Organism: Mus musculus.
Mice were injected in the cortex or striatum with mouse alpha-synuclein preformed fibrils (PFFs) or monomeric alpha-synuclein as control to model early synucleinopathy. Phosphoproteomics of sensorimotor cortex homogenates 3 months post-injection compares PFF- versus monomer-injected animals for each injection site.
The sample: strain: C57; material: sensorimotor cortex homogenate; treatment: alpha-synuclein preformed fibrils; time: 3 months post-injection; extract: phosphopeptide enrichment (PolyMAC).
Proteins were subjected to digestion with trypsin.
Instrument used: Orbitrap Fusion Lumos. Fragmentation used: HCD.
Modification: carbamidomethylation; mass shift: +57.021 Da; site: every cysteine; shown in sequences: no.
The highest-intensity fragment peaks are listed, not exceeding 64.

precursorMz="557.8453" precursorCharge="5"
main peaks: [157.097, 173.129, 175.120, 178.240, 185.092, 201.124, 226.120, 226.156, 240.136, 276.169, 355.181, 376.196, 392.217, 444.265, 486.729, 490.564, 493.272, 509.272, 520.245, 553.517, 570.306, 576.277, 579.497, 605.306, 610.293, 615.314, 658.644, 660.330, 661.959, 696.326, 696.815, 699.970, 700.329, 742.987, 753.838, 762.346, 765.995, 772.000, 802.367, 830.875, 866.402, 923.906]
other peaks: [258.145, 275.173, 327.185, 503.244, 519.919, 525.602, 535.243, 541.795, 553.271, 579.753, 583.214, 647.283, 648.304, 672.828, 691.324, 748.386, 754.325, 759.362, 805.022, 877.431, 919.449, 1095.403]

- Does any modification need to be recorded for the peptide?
  Modifications to report: none.

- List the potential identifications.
  1) SLDGVSENHDAGPDGDKREDDAESGGR 99%

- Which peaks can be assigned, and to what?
  175.120 is y1 +R; 376.196 is y4 +SGG; 576.277 is y6 +AE; 610.293 is y11^2; 696.326 is y13^2 +GD; 753.838 is y14^2 +D; 535.243 is y15^3 +P; 830.875 is y16^2 +G; 923.906 is y18^2 +DA; 661.959 is y19^3 +H; 699.970 is y20^3 +N; 742.987 is y21^3 +E; 772.000 is y22^3 +S; 805.022 is y23^3 +V; 201.124 is b2 +SL; 802.367 is b8; 173.129 is a2; 157.097 is internal GV; 226.120 is internal AGP